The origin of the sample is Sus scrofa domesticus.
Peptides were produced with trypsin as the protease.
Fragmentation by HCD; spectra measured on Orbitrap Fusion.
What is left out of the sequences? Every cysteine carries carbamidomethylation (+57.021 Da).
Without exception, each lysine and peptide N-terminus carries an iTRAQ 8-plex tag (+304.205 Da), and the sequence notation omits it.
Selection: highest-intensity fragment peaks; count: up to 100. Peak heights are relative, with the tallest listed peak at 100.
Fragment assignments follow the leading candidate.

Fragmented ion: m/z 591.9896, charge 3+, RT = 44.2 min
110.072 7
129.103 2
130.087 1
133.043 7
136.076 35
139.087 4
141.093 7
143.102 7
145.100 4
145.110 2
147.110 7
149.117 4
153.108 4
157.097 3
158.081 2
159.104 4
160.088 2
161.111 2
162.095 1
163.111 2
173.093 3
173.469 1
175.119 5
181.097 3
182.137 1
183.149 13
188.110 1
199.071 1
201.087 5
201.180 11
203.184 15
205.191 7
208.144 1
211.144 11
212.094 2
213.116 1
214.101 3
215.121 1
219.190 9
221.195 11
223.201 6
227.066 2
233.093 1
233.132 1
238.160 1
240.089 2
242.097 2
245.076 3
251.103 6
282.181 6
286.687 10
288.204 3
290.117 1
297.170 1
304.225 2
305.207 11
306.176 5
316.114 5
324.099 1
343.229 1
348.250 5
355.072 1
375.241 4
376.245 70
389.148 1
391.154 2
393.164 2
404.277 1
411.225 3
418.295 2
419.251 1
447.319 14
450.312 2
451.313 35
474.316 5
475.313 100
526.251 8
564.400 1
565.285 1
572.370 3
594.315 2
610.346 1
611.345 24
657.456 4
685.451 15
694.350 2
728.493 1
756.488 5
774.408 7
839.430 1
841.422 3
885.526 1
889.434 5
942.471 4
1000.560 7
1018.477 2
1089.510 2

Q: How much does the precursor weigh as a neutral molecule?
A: 1772.947 Da [(m/z − 1.00728) × 3].

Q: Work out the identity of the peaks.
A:
133.043 C(cam) immonium
136.076 Y immonium
173.093 internal-AE-CO
183.149 internal-PL-CO
201.087 internal-AE
211.144 internal-PL
227.066 internal-ED-H2O
245.076 internal-ED
282.181 internal-PLA
306.176 y2++
316.114 internal-AED
324.099 internal-YC
348.250 a1
376.245 b1
447.319 a2
451.313 y1
475.313 b2
526.251 internal-PLAED
572.370 b3
594.315 y2-NH3
611.345 y2
657.456 a4
685.451 b4
728.493 a5
756.488 b5
774.408 y3
885.526 b6
889.434 y4
1000.560 b7
1018.477 y5
1089.510 y6

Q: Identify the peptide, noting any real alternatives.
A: {"AVPLAEDYCK": "high, 99%"}

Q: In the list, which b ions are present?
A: b1, b2, b3, b4, b5, b6 and b7.

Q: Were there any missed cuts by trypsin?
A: No, none.

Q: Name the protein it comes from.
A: Inactive ADP-ribosyltransferase ARH2 (ADPRHL1, A0A4X1U197), residues 199 to 208.

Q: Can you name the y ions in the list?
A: y1, y2, y3, y4, y5 and y6.